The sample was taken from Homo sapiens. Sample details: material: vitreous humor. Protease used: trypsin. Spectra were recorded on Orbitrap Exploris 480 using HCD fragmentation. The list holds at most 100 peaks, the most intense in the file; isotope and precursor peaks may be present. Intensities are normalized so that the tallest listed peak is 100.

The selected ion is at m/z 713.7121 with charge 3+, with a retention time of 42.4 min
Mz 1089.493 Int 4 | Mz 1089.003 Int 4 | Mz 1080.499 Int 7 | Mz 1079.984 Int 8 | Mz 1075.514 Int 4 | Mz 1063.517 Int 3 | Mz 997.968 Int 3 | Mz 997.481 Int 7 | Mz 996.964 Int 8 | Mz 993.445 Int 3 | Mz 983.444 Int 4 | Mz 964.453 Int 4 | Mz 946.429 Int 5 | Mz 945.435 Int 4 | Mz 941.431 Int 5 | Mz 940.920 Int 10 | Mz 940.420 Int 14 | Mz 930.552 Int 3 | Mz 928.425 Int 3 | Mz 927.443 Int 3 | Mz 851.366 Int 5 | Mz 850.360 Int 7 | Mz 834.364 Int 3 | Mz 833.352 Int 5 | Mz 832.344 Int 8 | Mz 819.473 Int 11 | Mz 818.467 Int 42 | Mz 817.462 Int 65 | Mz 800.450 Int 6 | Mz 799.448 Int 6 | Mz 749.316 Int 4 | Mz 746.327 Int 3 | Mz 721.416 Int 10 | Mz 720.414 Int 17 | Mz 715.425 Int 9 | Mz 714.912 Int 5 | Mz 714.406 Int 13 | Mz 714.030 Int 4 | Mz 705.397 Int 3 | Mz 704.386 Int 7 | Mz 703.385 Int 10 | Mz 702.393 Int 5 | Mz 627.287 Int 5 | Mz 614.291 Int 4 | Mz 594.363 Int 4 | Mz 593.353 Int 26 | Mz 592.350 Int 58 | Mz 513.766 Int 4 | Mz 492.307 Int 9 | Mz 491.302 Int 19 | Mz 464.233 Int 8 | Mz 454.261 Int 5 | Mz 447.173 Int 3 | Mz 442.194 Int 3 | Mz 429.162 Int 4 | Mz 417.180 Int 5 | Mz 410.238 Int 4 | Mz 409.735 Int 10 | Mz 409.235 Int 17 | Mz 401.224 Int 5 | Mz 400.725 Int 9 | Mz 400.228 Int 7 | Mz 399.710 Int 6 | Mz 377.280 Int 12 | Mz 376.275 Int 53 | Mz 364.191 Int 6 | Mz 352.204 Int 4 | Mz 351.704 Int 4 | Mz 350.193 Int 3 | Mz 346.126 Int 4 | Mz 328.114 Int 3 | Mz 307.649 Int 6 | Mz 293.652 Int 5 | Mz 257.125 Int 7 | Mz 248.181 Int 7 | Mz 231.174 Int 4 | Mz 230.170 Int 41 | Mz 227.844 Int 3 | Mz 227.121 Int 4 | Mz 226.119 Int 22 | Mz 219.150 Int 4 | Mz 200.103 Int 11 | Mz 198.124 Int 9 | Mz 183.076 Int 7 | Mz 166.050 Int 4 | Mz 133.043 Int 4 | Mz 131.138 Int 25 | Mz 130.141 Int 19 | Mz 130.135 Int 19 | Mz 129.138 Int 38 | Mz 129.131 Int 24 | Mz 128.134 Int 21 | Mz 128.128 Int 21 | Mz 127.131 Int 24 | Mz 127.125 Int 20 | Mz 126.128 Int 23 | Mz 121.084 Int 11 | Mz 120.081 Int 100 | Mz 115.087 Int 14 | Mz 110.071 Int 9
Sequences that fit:
- AQGFTEDTIVFLPQTDK[TMT6plex] (confident, 99%)
Mods: a TMT 6/10/11-plex tag on K17
Calculated monoisotopic mass: 2138.1098 Da
Precursor error: +2.2 ppm
Share of listed intensity explained: 79%
Bond coverage: 10 of 16
From protein: Prostaglandin-H2 D-isomerase (PTGDS, P41222)
Neutral mass: 2138.114 Da
Residues whose order the peaks leave open: A1-Q2, F4-D7, I9-F11
Peak annotations: 120.081 = imm(F); 817.462 = y5; 592.350 = y3; 376.275 = y1; 818.467 = y5 isotope; 230.170 = tag ion; 129.138 = reporter; 593.353 = y3 isotope; 131.138 = reporter; 129.131 = reporter; 127.131 = reporter; 126.128 = reporter; 226.119 = internal-PQ; 128.134 = reporter; 128.128 = reporter; 127.125 = reporter; 130.141 = reporter; 491.302 = y2; 130.135 = reporter; 720.414 = y4; 409.235 = y5(2+); 377.280 = y1 isotope; 819.473 = y5 2nd isotope; 200.103 = b2; 121.084 = imm(F) isotope; 703.385 = y4-17; 409.735 = y5(2+) isotope; 721.416 = y4 isotope; 400.725 = y5-17(2+); 198.124 = internal-PQ-28; 492.307 = y2 isotope; 832.344 = b8-18; 183.076 = b2-17; 704.386 = y4-17 isotope; 850.360 = b8; 257.125 = b3; 400.228 = y5-18(2+); 799.448 = y5-18; 800.450 = y5-18 isotope; 833.352 = b8-18 isotope; 851.366 = b8 isotope; 401.224 = y5-17(2+) isotope; 702.393 = y4-18; 945.435 = b9-18; 351.704 = y4-18(2+); 410.238 = y5(2+) 2nd isotope; 346.126 = internal-TED; 749.316 = b7; 352.204 = y4-18(2+) isotope; 227.121 = internal-PQ isotope; 231.174 = tag ion isotope; 328.114 = internal-TED-18; 930.552 = y6; 442.194 = internal-PQTD; 447.173 = internal-TEDT